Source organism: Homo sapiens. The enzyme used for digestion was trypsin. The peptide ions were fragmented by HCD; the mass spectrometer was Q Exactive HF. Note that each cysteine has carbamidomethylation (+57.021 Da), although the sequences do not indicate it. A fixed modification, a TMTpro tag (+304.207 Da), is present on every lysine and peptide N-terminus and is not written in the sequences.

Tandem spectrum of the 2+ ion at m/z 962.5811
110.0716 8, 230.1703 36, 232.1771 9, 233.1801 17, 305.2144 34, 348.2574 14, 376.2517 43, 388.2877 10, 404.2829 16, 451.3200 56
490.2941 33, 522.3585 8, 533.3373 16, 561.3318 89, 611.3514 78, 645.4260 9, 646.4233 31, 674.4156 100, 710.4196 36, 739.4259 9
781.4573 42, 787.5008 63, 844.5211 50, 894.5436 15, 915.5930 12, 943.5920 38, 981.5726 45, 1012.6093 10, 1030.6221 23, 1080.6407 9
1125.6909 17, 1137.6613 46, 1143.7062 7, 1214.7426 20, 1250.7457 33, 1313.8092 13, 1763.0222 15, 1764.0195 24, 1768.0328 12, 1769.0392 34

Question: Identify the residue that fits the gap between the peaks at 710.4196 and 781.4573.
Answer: The spacing comes out at 71.0377. That corresponds to alanine (A), residue mass 71.0371.

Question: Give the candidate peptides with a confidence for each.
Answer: {"ANAILGVSLAVCK": 0.99}

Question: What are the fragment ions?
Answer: y1+ = 451.3200, y2+ = 611.3514, y3+ = 710.4196, y4+ = 781.4573, y5+ = 894.5436, y6+ = 981.5726, y7+ = 1080.6407, y8+ = 1137.6613, y9+ = 1250.7457, b1+ = 376.2517, b2+ = 490.2941, b3+ = 561.3318, b4+ = 674.4156, b5+ = 787.5008, b6+ = 844.5211, b7+ = 943.5920, b8+ = 1030.6221, b9+ = 1143.7062, b10+ = 1214.7426, b11+ = 1313.8092, b8-H2O+ = 1012.6093, b9-H2O+ = 1125.6909, a1+ = 348.2574, a3+ = 533.3373, a4+ = 646.4233, a7+ = 915.5930, intact tag = 305.2144

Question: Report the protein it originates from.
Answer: Gamma-enolase (ENO2, P09104), residues 108 to 120; it is shared, with other genes numbering 2.

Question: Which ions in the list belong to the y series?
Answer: y1, y2, y3, y4, y5, y6, y7, y8 and y9.

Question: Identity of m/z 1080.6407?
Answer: That peak, m/z 1080.6407, is y7+: the last 7 residues (VSLAVCK), charge 1+.

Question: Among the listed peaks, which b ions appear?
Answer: b1, b2, b3, b4, b5, b6, b7, b8, b9, b10 and b11.